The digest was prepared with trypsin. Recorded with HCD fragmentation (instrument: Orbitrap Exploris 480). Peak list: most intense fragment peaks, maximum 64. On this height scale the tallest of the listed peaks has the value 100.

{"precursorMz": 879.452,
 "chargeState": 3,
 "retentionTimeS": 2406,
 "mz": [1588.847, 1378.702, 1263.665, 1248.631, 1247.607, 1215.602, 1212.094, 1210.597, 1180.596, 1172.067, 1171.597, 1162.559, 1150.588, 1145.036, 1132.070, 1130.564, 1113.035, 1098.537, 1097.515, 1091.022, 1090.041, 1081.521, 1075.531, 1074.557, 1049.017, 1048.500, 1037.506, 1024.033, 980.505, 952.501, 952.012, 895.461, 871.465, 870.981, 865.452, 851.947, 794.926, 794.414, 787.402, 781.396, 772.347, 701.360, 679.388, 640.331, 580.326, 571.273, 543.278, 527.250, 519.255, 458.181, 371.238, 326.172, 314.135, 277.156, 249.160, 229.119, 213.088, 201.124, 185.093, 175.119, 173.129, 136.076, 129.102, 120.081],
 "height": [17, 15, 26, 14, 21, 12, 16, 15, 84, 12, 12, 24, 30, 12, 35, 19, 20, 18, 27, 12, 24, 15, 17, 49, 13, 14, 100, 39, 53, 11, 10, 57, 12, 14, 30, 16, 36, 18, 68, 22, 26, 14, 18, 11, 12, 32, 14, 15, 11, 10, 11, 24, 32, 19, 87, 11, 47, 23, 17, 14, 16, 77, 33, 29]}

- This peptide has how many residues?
  24 residues.

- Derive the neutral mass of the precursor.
  The m/z less the proton mass (1.00728), all multiplied by 3, is 2635.334 Da.

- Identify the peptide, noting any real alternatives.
  YLPDTSGISNPLDLIGDADVNRYK, 99%

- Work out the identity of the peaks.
  y9	1037.506
a2	249.160
y22++	1180.596
immonium Y	136.076
y22+++	787.402
y16++	895.461
y18++	980.505
y20++	1074.557
int. PD	213.088
y19++	1024.033
y14++	794.926
y21++	1132.070
y1-H2O	129.102
int. PDT	314.135
int. PDTSGI	571.273
y7	865.452
y10	1150.588
y11	1263.665
int. LPD	326.172
int. IS	201.124
b2	277.156
y6	794.414
y5	679.388
int. PD-CO	185.093
y14	1588.847
y15++	851.947
int. IS-CO	173.129
y12	1378.702
b10	1048.500
y22-H2O++	1171.597
y4	580.326
y9++	519.255
int. LD	229.119
y17++	952.012